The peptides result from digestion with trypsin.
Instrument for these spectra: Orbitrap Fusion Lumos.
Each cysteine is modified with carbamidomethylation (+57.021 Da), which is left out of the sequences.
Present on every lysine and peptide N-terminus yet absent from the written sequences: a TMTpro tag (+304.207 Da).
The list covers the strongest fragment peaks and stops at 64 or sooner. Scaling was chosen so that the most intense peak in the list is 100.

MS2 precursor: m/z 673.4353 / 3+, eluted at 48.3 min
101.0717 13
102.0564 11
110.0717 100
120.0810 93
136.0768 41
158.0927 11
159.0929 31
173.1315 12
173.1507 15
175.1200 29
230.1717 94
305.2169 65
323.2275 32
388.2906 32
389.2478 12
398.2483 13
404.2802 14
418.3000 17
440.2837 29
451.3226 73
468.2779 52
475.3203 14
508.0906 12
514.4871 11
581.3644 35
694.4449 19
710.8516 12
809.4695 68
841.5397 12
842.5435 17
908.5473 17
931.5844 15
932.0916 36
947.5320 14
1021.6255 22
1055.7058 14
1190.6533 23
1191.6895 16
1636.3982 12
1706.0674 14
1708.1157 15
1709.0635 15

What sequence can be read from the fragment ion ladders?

The neutral mass is 2017.284 Da for the 3+ precursor at m/z 673.4353.

b series, N-terminal end first, starting from the mass of a proton (1.007):
b1 468.2779: +467.2706 = Y with the terminal +304.21
b2 581.3644: +113.0865 = L/I
b3 694.4449: +113.0805 = L/I
b4 809.4695: +115.0246 = D
b5 908.5473: +99.0778 = V
b6 1021.6255: +113.0782 = L/I
What remains between the final b ion and the whole peptide (MH+, less water)? 978.66 = an open gap

These steps get as far as YLLDVL[978.66], leaving the gaps open. L stands for leucine or isoleucine, which have the same mass.

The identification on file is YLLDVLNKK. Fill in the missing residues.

NK[TMTpro]K[TMTpro] weighs 978.647, for the gap of 978.66.
Calculated mass 2017.276 Da; observed 2017.284 Da.

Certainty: 99%
Fragment assignments:
136.0768 immonium Y
305.2169 intact tag
440.2837 a1
451.3226 y1
468.2779 b1
581.3644 b2
694.4449 b3
809.4695 b4
908.5473 b5
1021.6255 b6